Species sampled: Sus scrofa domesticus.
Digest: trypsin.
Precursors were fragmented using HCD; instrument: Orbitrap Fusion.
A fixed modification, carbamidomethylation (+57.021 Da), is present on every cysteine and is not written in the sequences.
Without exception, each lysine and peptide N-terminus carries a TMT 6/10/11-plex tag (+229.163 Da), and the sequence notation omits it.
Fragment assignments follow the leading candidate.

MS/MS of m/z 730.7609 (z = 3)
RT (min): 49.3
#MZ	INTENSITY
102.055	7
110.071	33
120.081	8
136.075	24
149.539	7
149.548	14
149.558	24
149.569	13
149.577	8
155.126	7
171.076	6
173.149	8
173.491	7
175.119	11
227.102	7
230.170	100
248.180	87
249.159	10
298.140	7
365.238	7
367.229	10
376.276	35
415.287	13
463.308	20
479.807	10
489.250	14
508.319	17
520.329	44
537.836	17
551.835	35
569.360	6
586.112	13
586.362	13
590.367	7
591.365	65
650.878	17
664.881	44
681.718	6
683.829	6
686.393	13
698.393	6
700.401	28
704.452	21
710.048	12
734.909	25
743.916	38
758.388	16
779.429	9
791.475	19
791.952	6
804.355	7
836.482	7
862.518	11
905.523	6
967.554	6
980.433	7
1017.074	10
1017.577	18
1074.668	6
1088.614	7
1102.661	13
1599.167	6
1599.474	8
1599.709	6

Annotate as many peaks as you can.
* 102.06 = immonium E
* 230.17 = intact tag
* 298.14 = internal PEA
* 376.28 = y1
* 463.31 = y2
* 479.81 = b6²⁺
* 508.32 = b7²⁺
* 520.33 = y3
* 551.84 = b8²⁺
* 591.37 = y4
* 664.88 = b10²⁺
* 700.40 = b11²⁺
* 704.45 = y5
* 734.91 = b12-H2O²⁺
* 743.92 = b12²⁺
* 791.48 = y6
* 791.95 = b13-NH3²⁺
* 862.52 = y7
* 1074.67 = a8
* 1088.61 = y9
* 1102.66 = b8

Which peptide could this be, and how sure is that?
GKGGVTGSPEASIAGSK
Confidence: 99%
Other contenders: nothing close

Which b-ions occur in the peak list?
b6, b7, b8, b10, b11 and b12.